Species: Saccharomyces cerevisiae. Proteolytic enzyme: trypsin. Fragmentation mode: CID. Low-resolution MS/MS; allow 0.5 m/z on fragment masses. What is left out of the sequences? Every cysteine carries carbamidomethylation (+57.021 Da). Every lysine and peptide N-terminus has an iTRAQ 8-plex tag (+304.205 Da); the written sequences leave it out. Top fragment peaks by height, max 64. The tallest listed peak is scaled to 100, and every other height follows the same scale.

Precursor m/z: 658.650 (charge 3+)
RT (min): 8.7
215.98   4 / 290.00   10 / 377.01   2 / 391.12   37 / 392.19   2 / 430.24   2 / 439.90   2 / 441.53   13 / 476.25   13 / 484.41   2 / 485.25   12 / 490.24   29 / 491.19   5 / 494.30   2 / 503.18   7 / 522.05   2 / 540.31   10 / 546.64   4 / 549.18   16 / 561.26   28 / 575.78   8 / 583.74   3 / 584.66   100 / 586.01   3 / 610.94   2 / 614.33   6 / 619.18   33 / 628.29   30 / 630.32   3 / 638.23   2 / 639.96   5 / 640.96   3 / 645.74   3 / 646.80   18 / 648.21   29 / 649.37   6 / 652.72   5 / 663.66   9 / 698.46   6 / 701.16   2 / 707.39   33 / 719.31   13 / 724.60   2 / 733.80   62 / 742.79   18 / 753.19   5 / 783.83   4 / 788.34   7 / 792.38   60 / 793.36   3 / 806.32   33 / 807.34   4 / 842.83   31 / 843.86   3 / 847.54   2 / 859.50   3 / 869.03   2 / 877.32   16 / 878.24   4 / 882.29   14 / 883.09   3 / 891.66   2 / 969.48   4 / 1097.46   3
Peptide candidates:
1. FDADESQASASAVTDR (confidence 0.99)
Modifications: only the fixed ones
Elemental formula: C74[13C]7H128N23[15N]O33
Cleavages seen: 11 of 15
From protein: U3 small nucleolar RNA-associated protein 16 (BUD21, Q08492)
Organism: Saccharomyces cerevisiae
Precursor neutral mass: 1972.928 Da
Order not fixed by the main ion series: F1-A3, D4-E5, D15-R16
Explained peaks: 290.00 -> y2+; 391.12 -> y3+; 490.24 -> y4+; 561.26 -> y5+; 648.21 -> y6+; 719.31 -> y7+; 806.32 -> y8+; 877.32 -> y9+; 503.18 -> y10++; 546.64 -> y11++; 638.23 -> b3+; 882.29 -> b5+; 969.48 -> b6+; 485.25 -> b6++; 1097.46 -> b7+; 584.66 -> b8++; 628.29 -> b9++; 663.66 -> b10++; 707.39 -> b11++; 742.79 -> b12++; 792.38 -> b13++; 842.83 -> b14++; 630.32 -> y6-H2O+; 788.34 -> y8-H2O+; 549.18 -> b2-H2O+; 575.78 -> b8-H2O++; 619.18 -> b9-H2O++; 733.80 -> b12-H2O++; 392.19 -> y3+ M+1; 491.19 -> y4+ M+1; 649.37 -> y6+ M+1; 807.34 -> y8+ M+1; 878.24 -> y9+ M+1; 883.09 -> b5+ M+1